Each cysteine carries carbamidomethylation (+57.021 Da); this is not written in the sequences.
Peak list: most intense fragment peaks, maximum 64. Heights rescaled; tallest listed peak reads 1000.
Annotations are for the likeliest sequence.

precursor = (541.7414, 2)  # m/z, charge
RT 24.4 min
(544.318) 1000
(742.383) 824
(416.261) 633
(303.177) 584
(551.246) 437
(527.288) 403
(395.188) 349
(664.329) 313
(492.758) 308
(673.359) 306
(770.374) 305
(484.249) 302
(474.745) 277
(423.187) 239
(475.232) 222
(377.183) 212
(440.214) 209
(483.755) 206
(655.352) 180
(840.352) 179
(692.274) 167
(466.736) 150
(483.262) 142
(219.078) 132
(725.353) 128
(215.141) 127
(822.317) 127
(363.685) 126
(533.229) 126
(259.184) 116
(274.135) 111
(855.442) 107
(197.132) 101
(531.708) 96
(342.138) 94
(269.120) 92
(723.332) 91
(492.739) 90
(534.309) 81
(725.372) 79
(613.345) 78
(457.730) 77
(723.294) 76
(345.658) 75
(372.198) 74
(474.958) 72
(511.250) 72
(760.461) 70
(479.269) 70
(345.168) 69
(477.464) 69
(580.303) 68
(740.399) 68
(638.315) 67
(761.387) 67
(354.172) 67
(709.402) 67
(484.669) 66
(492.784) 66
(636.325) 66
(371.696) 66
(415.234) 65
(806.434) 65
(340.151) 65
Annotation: y2 +QR (303.18), y3 +I (416.26), y4 +Q (544.32), y5 +E (673.36), y6 +S[+79.9663] (840.35), y4-NH3 (527.29), y5-H2O (655.35), y6-H3PO4 (742.38), y6-H3PO4++ (371.70), a2 (215.14), p-H3PO4++ (492.76), p-NH3++ (533.23)
Candidate peptides:
* ELS[+79.9663]EQIQR (0.99)
Modifications: phosphorylation on S3 | Chemical formula: C41H72N13O19P | Calculated monoisotopic mass: 1081.4805 Da | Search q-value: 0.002 | Order taken from the database: E1-L2, Q7-R8

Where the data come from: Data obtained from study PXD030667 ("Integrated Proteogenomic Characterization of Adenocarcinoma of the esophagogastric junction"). Species of origin: Homo sapiens. Enzyme used for proteolysis: trypsin. These spectra were measured on autoflex.